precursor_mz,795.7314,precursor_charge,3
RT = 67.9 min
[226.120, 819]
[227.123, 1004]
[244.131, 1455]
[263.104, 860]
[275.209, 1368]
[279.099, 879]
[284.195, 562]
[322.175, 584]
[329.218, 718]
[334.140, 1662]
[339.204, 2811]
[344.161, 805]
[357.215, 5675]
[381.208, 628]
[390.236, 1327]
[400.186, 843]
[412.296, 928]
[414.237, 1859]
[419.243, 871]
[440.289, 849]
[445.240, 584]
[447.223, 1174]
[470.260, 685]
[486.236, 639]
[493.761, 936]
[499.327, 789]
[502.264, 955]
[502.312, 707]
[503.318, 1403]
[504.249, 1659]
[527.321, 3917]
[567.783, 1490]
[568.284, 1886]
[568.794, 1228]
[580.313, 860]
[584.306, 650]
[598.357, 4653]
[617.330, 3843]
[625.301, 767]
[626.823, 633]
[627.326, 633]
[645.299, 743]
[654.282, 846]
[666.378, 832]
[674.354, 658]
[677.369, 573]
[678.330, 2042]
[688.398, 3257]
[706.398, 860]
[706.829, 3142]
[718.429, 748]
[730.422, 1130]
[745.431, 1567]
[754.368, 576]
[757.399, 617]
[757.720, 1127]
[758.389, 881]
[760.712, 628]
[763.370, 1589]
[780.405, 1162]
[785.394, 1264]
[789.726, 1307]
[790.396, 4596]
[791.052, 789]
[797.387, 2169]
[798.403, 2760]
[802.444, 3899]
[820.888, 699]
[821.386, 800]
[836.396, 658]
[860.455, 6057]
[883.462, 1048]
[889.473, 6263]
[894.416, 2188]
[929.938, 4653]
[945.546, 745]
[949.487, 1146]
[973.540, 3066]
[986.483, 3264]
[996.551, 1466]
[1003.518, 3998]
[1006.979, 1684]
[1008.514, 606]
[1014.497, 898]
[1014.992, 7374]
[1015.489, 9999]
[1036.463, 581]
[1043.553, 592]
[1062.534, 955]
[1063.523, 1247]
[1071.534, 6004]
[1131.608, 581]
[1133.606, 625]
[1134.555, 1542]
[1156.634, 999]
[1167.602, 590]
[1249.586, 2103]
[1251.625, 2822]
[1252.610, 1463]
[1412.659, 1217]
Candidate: DKLGLAFDIYDMNSNGQIDKK [confident]
Modifications: none | Theoretical neutral mass: 2384.1682 Da | Precursor mass error: +1.7 ppm | Order taken from the database: D1-K2, G16-Q17
What each peak is:
m/z 226.120: b(2)-18
m/z 244.131: b(2)
m/z 263.104: FD internal
m/z 275.209: y(2)
m/z 279.099: YD internal
m/z 284.195: LGL internal
m/z 329.218: a(3)
m/z 334.140: AFD internal
m/z 339.204: b(3)-18
m/z 357.215: b(3)
m/z 390.236: y(3)
m/z 412.296: KLGL internal
m/z 414.237: b(4)
m/z 445.240: y(8)^2+
m/z 447.223: LAFD internal
m/z 499.327: a(5)
m/z 502.264: y(9)^2+
m/z 503.318: y(4)
m/z 527.321: b(5)
m/z 567.783: y(10)^2+
m/z 568.284: y(10)^2+ isotope
m/z 598.357: b(6)
m/z 625.301: y(11)^2+
m/z 688.398: y(6)
m/z 706.829: y(12)^2+
m/z 745.431: b(7)
m/z 754.368: y(13)-18^2+
m/z 763.370: y(13)^2+
m/z 789.726: parent-18^3+
m/z 802.444: y(7)
m/z 820.888: y(14)^2+
m/z 821.386: y(14)^2+ isotope
m/z 860.455: b(8)
m/z 889.473: y(8)
m/z 894.416: y(15)^2+
m/z 929.938: y(16)^2+
m/z 945.546: a(9)
m/z 973.540: b(9)
m/z 986.483: y(17)^2+
m/z 1003.518: y(9)
m/z 1014.992: y(18)^2+
m/z 1015.489: y(18)^2+ isotope
m/z 1062.534: y(19)-18^2+
m/z 1071.534: y(19)^2+
m/z 1134.555: y(10)
m/z 1249.586: y(11)
m/z 1251.625: b(11)
m/z 1412.659: y(12)

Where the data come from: Sampled organism(s): Adineta vaga. Sample details: material: whole animal soluble protein extract. Digested with trypsin. Instrument = timsTOF Pro.